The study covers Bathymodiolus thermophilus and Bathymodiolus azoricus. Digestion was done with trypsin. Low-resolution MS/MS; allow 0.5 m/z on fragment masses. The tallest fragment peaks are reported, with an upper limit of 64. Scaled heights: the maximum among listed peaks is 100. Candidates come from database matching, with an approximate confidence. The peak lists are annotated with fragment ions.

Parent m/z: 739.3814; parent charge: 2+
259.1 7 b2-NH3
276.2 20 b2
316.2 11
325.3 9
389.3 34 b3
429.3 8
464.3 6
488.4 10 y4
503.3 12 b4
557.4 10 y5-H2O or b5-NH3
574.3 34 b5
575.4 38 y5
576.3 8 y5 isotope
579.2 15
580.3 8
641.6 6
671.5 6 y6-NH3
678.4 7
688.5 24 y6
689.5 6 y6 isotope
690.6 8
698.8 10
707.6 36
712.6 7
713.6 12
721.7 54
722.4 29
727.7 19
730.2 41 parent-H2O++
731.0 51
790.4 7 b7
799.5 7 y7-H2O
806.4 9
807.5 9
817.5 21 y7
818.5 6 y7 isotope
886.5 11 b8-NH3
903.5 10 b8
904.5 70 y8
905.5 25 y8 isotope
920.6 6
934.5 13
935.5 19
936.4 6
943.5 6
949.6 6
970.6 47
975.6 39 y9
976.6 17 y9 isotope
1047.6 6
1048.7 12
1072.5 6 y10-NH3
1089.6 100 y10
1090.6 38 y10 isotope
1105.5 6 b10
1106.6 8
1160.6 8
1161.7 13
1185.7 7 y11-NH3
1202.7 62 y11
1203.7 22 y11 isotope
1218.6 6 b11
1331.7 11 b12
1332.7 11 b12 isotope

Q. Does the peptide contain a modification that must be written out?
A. Yes. To report: oxidation on M1.

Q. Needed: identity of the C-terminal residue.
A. Lysine, written K.

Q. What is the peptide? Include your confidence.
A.
1) M[Oxidation]QLNASEISDLIK | 99%